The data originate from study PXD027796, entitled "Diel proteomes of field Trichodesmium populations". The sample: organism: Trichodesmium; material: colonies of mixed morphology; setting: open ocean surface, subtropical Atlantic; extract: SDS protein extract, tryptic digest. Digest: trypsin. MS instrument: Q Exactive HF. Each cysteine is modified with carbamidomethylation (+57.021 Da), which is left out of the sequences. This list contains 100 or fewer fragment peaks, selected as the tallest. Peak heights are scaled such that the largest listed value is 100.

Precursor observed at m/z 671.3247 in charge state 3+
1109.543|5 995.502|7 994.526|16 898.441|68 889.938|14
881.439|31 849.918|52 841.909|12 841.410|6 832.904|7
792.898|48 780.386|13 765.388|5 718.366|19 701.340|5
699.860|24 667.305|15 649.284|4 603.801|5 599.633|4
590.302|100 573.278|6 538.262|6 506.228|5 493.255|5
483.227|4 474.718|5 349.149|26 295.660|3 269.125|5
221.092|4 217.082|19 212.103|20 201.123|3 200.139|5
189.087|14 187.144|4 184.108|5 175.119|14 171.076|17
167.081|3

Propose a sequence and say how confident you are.
TDPNGEYRFTLQPGNFR
P(correct): 99%
Close rivals: none in contention

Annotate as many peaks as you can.
| m/z | ion |
|---|---|
| 590.302 | y5 |
| 898.441 | y15²⁺ |
| 849.918 | y14²⁺ |
| 792.898 | y13²⁺ |
| 699.860 | y11²⁺ |
| 212.103 | int. PN |
| 718.366 | y6 |
| 217.082 | b2 |
| 175.119 | y1 |
| 189.087 | a2 |
| 889.938 | y15-NH3²⁺ |
| 841.410 | y14-NH3²⁺ |
| 573.278 | y5-NH3 |
| 184.108 | int. PN-CO |
| 493.255 | y4 |
| 701.340 | y6-NH3 |
| 269.125 | int. PNG |
| 295.660 | y5²⁺ |

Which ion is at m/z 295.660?
Identity of m/z 295.660: y5²⁺ - the last 5 residues (PGNFR), charge 2+.

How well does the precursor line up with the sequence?
theoretical_mz=671.3255; error=-1.2 ppm.

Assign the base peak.
m/z 590.302 is due to y5, that is, the last 5 residues (PGNFR), charge 1+.